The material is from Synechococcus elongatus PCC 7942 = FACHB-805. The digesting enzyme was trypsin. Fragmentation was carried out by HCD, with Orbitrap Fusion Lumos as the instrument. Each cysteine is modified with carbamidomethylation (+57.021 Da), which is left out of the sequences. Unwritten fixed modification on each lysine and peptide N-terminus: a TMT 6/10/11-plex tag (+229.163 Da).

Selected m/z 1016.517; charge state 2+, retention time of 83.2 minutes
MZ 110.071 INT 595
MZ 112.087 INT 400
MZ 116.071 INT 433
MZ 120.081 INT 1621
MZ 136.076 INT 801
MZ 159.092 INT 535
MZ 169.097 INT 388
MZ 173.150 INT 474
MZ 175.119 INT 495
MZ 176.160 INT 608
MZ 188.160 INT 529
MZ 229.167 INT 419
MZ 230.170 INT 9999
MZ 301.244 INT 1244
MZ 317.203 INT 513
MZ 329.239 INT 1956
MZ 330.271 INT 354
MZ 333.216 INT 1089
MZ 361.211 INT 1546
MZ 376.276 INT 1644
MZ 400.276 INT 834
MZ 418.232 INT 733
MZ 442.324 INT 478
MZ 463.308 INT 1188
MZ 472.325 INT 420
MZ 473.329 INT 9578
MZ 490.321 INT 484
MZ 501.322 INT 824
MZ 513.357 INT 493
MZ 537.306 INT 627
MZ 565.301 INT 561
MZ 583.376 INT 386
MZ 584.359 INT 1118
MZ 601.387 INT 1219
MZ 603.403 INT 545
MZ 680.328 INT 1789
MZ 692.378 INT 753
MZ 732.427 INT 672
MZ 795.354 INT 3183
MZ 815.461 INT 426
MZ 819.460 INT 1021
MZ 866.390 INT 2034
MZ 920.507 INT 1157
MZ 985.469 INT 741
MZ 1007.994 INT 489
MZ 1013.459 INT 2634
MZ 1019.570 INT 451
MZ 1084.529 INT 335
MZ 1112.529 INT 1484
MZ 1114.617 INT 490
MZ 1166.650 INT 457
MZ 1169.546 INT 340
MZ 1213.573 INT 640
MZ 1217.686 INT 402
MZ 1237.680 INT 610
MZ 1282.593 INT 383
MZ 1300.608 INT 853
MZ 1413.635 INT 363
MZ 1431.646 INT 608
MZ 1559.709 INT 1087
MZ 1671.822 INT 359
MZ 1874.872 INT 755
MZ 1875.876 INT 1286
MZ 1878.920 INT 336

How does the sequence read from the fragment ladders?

The 2+ precursor at m/z 1016.517 corresponds to a neutral mass of 2031.019 Da.

y series, read from the C-terminus, beginning at water plus a proton (19.018):
y1 376.276: +357.258 = K(+229.16)
y2 473.329: +97.053 = P
y3 601.387: +128.058 = Q
y4 732.427: +131.040 = M
y5 819.460: +87.033 = S
y6 920.507: +101.047 = T
y7 1019.570: +99.063 = V
y8 1166.650: +147.080 = F
y9 1237.680: +71.030 = A
y? 1671.822: +434.142 = a gap that this step does not resolve
The gap from the last y ion to the whole peptide (MH+) is 360.20, which corresponds to M with the terminal +229.16

Series: b; read from: N-terminus; start: a proton (1.007):
b1 361.211: +360.204 = M with the terminal +229.16
b2 418.232: +57.021 = G
b3 565.301: +147.069 = F
b4 680.328: +115.027 = D
b5 795.354: +115.026 = D
b6 866.390: +71.036 = A
b7 1013.459: +147.069 = F
b8 1112.529: +99.070 = V
b9 1213.573: +101.044 = T
b10 1300.608: +87.035 = S
b11 1431.646: +131.038 = M
b12 1559.709: +128.063 = Q
Step from the last b ion to MH+ less water: 454.31 = tentatively K(+229.16) + P, order unknown

The sequence assigned to this spectrum is MGFDDAFVTSMQPK, and its computed mass is 2031.021 Da.

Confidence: high
Fragment matches: 120.081: imm F; 230.170: tag ion; 333.216: a1; 361.211: b1; 376.276: y1; 418.232: b2; 473.329: y2; 537.306: a3; 565.301: b3; 583.376: y3-H2O; 584.359: y3-NH3; 601.387: y3; 680.328: b4; 732.427: y4; 795.354: b5; 819.460: y5; 866.390: b6; 920.507: y6; 985.469: a7; 1013.459: b7; 1019.570: y7; 1084.529: a8; 1112.529: b8; 1166.650: y8; 1213.573: b9; 1237.680: y9; 1282.593: b10-H2O; 1300.608: b10; 1413.635: b11-H2O; 1431.646: b11; 1559.709: b12; 1671.822: y13